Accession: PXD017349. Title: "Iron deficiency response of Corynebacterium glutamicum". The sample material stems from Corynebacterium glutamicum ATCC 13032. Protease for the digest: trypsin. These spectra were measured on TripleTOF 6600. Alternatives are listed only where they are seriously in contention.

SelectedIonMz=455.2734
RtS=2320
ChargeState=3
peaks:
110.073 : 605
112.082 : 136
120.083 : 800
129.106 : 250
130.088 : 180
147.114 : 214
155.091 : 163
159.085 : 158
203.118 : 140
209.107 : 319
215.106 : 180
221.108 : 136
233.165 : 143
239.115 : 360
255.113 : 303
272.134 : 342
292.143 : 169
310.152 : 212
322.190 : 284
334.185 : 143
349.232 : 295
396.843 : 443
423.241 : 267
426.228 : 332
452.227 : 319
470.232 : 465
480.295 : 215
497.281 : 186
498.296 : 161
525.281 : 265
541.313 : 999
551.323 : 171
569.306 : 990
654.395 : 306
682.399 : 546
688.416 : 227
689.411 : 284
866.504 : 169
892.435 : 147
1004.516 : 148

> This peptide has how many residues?
It has 12 residues.

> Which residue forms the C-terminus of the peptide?
K, that is, lysine.

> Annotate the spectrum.
m/z 147.114: y1 +K
m/z 498.296: y4 +HTI
m/z 272.134: b2 +DR
m/z 470.232: b4 +PT
m/z 569.306: b5 +V
m/z 682.399: b6 +I
m/z 866.504: b8 +LA
m/z 130.088: y1-NH3
m/z 480.295: y4-H2O
m/z 551.323: y5-H2O
m/z 255.113: b2-NH3
m/z 452.227: b4-H2O
m/z 110.073: immonium H

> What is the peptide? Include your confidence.
1. DRPTVILAHTIK	high